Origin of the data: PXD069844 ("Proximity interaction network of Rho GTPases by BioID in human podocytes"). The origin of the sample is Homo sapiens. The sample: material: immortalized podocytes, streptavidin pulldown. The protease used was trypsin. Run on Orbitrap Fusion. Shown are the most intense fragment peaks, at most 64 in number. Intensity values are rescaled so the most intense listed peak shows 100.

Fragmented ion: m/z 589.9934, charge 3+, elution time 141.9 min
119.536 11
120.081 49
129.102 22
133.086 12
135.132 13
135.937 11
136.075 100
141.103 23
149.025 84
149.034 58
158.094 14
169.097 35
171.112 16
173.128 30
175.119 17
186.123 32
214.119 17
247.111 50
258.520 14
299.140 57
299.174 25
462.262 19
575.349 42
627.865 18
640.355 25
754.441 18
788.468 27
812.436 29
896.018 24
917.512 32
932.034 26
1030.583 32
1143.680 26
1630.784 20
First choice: YYGLQILENVIK(+58.01)TR (moderate, 75%)
Measured neutral mass: 1766.958 Da
Explained peaks: 136.075 [immonium Y], 158.094 [y1-NH3], 175.119 [y1], 299.140 [a2], 299.174 [internal GLQ], 462.262 [y3], 575.349 [y4], 627.865 [y10-NH3²⁺], 788.468 [y6], 917.512 [y7], 1030.583 [y8], 1143.680 [y9]